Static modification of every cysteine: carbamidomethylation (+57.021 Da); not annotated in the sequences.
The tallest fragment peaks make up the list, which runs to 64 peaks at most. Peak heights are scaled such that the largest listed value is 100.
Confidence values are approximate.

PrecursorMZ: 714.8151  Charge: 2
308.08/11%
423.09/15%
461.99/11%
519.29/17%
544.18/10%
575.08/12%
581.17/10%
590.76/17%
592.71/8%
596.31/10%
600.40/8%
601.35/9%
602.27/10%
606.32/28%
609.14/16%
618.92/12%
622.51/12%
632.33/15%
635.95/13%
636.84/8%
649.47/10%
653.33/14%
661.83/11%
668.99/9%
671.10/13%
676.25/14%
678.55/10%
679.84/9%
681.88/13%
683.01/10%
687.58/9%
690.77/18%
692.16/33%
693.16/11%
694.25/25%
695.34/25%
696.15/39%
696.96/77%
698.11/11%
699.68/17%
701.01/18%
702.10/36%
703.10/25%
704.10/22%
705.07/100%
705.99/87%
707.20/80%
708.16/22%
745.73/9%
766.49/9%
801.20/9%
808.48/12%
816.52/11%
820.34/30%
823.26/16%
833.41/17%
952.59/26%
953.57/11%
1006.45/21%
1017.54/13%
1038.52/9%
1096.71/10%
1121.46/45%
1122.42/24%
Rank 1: FCDWITSTENR (secure, 99%)
Modified residues: only the fixed ones
Elemental formula: C61H89N17O21S
Calculated monoisotopic mass: 1427.6140 Da
Matched intensity: 16%
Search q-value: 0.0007
Observed mass: 1427.616 Da
Peak assignments: 519.29: y4, 606.32: y5, 820.34: y7, 1006.45: y8, 1121.46: y9, 308.08: b2, 423.09: b3, 609.14: b4, 823.26: b6, 581.17: a4

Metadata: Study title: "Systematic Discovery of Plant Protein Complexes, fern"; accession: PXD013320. Source species: Ceratopteris richardii. Recorded for this sample: run type: fraction series; material: frond extract; extract: native extract, size exclusion chromatography. The proteins were cleaved with trypsin. Instrument for these spectra: Orbitrap Fusion. The fragment scans are low resolution (about ±0.5 m/z).